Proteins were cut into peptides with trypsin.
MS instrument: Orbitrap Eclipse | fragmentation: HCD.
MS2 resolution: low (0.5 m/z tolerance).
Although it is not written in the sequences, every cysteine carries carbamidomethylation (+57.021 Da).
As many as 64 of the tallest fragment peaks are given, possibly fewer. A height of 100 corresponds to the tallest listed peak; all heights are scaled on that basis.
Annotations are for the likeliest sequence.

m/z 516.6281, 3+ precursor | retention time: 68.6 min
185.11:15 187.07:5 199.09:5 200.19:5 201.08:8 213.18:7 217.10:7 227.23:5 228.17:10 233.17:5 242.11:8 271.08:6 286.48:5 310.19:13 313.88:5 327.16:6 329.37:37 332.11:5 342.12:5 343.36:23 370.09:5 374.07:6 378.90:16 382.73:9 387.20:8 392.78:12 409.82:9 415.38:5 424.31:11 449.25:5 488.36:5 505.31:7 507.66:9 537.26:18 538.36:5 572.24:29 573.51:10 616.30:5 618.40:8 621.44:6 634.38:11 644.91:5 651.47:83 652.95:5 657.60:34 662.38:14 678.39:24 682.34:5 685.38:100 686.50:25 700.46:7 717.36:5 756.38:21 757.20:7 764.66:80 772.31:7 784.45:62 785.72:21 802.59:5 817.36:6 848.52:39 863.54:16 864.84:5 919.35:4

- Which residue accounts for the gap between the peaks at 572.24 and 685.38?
  The separation is 113.14, consistent with leucine or isoleucine (L/I) at residue mass 113.08.

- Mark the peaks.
  y2 = 310.19; y3 = 424.31; y4 = 537.26; y5 = 651.47; y6^2+ = 382.73; y7 = 863.54; y12^2+ = 717.36; b3 = 271.08; b6 = 572.24; b7 = 685.38; b7^2+ = 343.36; b8 = 784.45; b8^2+ = 392.78; b9^2+ = 449.25; y5-NH3 = 634.38; y4 isotope = 538.36; b7 isotope = 686.50

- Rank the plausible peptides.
  GGRPFGLVINLNYK
Posterior probability: 0.99

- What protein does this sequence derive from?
  Translocon-associated protein subunit alpha (Ssr1, Q9CY50), residues 165 to 178.

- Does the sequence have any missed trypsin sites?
  Zero missed sites.